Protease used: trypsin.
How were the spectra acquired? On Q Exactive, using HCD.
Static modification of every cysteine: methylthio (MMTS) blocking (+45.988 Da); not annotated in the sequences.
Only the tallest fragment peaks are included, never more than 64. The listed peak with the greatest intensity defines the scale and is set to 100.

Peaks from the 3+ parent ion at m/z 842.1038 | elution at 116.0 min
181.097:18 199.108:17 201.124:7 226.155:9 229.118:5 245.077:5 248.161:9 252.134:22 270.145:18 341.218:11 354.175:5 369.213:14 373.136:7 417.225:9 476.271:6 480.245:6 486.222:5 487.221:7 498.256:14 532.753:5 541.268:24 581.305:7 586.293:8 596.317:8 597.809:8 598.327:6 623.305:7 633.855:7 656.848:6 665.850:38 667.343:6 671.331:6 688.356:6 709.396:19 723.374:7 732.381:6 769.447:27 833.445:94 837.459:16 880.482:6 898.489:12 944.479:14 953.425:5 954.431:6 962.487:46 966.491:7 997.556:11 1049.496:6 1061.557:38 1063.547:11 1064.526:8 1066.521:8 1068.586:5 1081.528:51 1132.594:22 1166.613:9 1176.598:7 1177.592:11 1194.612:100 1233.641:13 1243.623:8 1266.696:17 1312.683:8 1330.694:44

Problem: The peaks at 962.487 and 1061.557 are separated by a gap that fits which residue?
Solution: The spacing of 99.070 matches valine (V), whose residue mass is 99.068.

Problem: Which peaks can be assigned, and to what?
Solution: {"248.161": "y2+", "476.271": "y4+", "623.305": "y5+", "833.445": "y7+", "417.225": "y7++", "962.487": "y8+", "1061.557": "y9+", "1132.594": "y10+", "1233.641": "y11+", "1330.694": "y12+", "665.850": "y12++", "226.155": "b2+", "596.317": "b5+", "709.396": "b6+", "837.459": "b7+", "1081.528": "b9+", "541.268": "b9++", "1194.612": "b10+", "597.809": "b10++", "732.381": "b13++", "769.447": "y7-CH4SO+", "898.489": "y8-CH4SO+", "944.479": "y8-H2O+", "997.556": "y9-CH4SO+", "1266.696": "y12-CH4SO+", "1312.683": "y12-H2O+", "633.855": "y12-CH4SO++", "656.848": "y12-H2O++", "532.753": "b9-NH3++", "1176.598": "b10-H2O+", "1177.592": "b10-NH3+", "723.374": "b13-H2O++", "1166.613": "a10+", "181.097": "internal PT-H2O", "199.108": "internal PT", "201.124": "internal VT", "229.118": "internal DL", "245.077": "internal ED", "252.134": "internal PTA-H2O", "270.145": "internal PTA", "354.175": "internal PQQ", "369.213": "internal PTAV", "373.136": "internal QED", "486.222": "internal LQED", "487.221": "internal EPLM[Oxidation]", "498.256": "internal PTAVE", "581.305": "internal PQQNL", "586.293": "internal PLM[Oxidation]EV"}

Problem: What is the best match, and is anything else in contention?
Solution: KPQQNLQEDLPTAVEPLM[Oxidation]EVTK
Est. probability: 0.99